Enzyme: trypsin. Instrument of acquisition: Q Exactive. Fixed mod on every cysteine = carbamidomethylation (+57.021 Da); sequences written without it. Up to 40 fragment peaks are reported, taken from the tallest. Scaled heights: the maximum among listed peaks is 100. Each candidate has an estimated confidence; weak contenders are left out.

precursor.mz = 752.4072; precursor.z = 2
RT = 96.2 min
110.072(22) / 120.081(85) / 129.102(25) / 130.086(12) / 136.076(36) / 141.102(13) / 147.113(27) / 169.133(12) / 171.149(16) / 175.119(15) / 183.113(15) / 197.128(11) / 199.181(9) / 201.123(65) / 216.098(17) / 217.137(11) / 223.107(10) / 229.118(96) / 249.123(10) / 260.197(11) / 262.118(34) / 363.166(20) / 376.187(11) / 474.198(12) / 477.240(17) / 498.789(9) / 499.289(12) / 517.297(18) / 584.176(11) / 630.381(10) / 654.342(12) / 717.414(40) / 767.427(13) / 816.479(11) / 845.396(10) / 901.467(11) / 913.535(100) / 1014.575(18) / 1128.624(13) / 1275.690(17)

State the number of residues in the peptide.
The peptide is 13 residues long.

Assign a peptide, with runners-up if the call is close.
  VEFNTPVSLEQIK [firm]

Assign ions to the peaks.
ion	m/z
imm F	120.081
y1-H2O	129.102
y1-NH3	130.086
y1	147.113
int. PV-CO	169.133
int. PV	197.128
a2	201.123
int. NT	216.098
b2	229.118
y2	260.197
int. FN	262.118
int. FNT	363.166
b3	376.187
y9-H2O^2	498.789
y4-H2O	499.289
y4	517.297
y5	630.381
int. PVSLEQ	654.342
y6	717.414
y7	816.479
y8	913.535
y9	1014.575
y10	1128.624
y11	1275.690

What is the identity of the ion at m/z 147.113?
The peak at m/z 147.113 is the ion y1, which here means the last residue (K), charge 1+.